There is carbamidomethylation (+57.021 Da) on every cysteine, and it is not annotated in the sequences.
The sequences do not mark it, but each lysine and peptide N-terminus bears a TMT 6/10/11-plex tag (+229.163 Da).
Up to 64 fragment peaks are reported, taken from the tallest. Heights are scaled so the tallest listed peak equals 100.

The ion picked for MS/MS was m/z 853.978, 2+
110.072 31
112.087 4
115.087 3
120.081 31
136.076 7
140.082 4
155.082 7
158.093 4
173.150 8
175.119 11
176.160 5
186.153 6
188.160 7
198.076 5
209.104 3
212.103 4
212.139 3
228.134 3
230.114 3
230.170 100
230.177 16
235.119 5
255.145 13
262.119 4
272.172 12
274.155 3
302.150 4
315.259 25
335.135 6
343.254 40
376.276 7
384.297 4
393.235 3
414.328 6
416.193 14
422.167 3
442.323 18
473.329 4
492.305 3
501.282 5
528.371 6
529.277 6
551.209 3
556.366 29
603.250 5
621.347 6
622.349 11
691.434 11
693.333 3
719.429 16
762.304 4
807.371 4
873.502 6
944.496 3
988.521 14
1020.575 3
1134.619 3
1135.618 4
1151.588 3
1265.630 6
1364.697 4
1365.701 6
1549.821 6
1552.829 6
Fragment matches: y1+ 175.12; y2+ 272.17; y9+ 988.52; y10+ 1151.59; y11+ 1265.63; y12+ 1364.70; b1+ 343.25; b2+ 442.32; b3+ 556.37; b4+ 719.43; b6+ 873.50; b7+ 1020.58; b8+ 1134.62; y1-NH3+ 158.09; y2-NH3+ 255.15; a1+ 315.26; a2+ 414.33; a3+ 528.37; a4+ 691.43; int. PG 155.08; int. NI 228.13; int. FN 262.12; int. PGF 302.15; int. PGFN 416.19; int. PGFNI 529.28; immonium R-NH3 112.09; immonium F 120.08; immonium Y 136.08; tag ion 230.17; b8+ iso1 1135.62; y12+ iso1 1365.70
Match: LVNYPGFNISTPR (prob. 99%)
Modifications: only the fixed ones | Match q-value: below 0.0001 | Protein's organism: Homo sapiens

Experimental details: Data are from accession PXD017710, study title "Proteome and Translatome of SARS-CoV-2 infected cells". Species sampled: Homo sapiens. The sample: run type: fraction series; material: cells; fraction: 7. The digesting enzyme was trypsin. Spectra were recorded on Q Exactive HF using HCD fragmentation.